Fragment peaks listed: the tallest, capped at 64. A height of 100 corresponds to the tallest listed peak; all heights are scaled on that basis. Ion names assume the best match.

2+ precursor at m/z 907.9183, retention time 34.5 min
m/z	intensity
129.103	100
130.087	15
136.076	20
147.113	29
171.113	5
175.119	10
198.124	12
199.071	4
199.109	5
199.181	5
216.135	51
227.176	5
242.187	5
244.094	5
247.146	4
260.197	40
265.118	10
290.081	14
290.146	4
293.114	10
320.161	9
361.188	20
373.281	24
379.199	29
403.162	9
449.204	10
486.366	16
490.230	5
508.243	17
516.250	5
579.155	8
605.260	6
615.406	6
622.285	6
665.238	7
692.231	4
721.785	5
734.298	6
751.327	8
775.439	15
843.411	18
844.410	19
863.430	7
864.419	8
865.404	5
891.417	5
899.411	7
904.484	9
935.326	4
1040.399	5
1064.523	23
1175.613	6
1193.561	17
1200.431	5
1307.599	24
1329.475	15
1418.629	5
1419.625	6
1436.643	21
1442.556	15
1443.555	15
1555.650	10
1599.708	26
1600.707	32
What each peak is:
mz,ion
147.113,y1 +K
260.197,y2 +L
373.281,y3 +L
486.366,y4 +L
615.406,y5 +Q[+0.9840]
775.439,y6 +C[+57.0215]
904.484,y7 +E
1064.523,y8 +C[+57.0215]
1193.561,y9 +E
1307.599,y10 +N
1436.643,y11 +E
1599.708,y12 +Y
216.135,b2 +SK
379.199,b3 +Y
508.243,b4 +E
622.285,b5 +N
751.327,b6 +E
1040.399,b8 +C[+57.0215]E
1200.431,b9 +C[+57.0215]
1329.475,b10 +Q[+0.9840]
665.238,b10(2+)
1442.556,b11 +L
721.785,b11(2+)
1555.650,b12 +L
129.103,y1-H2O
130.087,y1-NH3
242.187,y2-H2O
1418.629,y11-H2O
1419.625,y11-NH3
198.124,b2-H2O
199.109,b2-NH3
361.188,b3-H2O
490.230,b4-H2O
605.260,b5-NH3
734.298,b6-NH3
899.411,precursor-NH3(2+)
199.181,internal LL-CO
227.176,internal LL
244.094,internal EN
265.118,internal YE-CO
290.081,internal EC[+57.0215]
293.114,internal YE
516.250,internal C[+57.0215]Q[+0.9840]LL
579.155,internal EC[+57.0215]EC[+57.0215]
136.076,immonium Y
1443.555,b11 13C
1600.707,y12 13C
Sequences that fit:
1. SKYENEC[+57.0215]EC[+57.0215]Q[+0.9840]LLLK [secure, 99%]
PTMs: carbamidomethylation on C7, carbamidomethylation on C9 and deamidation on Q10
Chemical formula: C76H123N19O28S2
Mass error: -0.3 ppm
Explained intensity: 85%
Species: Homo sapiens
Observed mass: 1813.822 Da

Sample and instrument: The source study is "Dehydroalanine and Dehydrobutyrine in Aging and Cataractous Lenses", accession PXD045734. Taxon: Homo sapiens. Peptides were produced with trypsin as the protease. Fragmentation by HCD; spectra measured on Q Exactive.